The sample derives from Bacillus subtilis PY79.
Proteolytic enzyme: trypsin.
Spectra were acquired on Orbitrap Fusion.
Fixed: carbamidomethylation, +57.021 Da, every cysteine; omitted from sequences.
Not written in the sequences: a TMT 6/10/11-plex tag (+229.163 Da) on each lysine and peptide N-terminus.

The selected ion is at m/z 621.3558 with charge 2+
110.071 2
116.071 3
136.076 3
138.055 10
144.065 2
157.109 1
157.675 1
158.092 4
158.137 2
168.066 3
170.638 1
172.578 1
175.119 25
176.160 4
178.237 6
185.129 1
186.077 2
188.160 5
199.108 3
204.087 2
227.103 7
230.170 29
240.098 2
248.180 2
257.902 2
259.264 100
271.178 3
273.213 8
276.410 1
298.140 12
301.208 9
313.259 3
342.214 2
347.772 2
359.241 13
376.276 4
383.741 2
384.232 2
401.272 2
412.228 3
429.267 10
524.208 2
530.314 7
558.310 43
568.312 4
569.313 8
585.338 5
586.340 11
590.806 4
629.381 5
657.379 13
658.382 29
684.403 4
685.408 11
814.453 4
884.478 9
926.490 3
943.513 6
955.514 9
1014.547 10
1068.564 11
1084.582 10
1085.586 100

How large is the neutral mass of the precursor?
Multiplying (m/z − 1.00728) by 2 gives a neutral mass of 1240.697 Da.

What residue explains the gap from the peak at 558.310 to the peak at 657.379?
Between the peaks lies a gap of 99.069, matching valine (V), for which the residue mass is 99.068.

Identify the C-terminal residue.
Arginine [R].

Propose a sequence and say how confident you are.
* AQEVPEAIR (confident, 99%)

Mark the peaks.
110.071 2 ?
116.071 3 ?
136.076 3 ?
138.055 10 ?
144.065 2 ?
157.109 1 y1-18
157.675 1 ?
158.092 4 y1-17
158.137 2 ?
168.066 3 ?
170.638 1 ?
172.578 1 ?
175.119 25 y1
176.160 4 ?
178.237 6 ?
185.129 1 ?
186.077 2 ?
188.160 5 ?
199.108 3 ?
204.087 2 ?
227.103 7 ?
230.170 29 tag ion
240.098 2 ?
248.180 2 ?
257.902 2 ?
259.264 100 ?
271.178 3 y2-17
273.213 8 a1
276.410 1 ?
298.140 12 int PEA
301.208 9 b1
313.259 3 ?
342.214 2 y3-17
347.772 2 ?
359.241 13 y3
376.276 4 ?
383.741 2 ?
384.232 2 ?
401.272 2 a2
412.228 3 ?
429.267 10 b2
524.208 2 ?
530.314 7 a3
558.310 43 b3
568.312 4 y5-17
569.313 8 ?
585.338 5 y5
586.340 11 ?
590.806 4 ?
629.381 5 a4
657.379 13 b4
658.382 29 ?
684.403 4 y6
685.408 11 ?
814.453 4 ?
884.478 9 ?
926.490 3 ?
943.513 6 ?
955.514 9 ?
1014.547 10 ?
1068.564 11 ?
1084.582 10 ?
1085.586 100 ?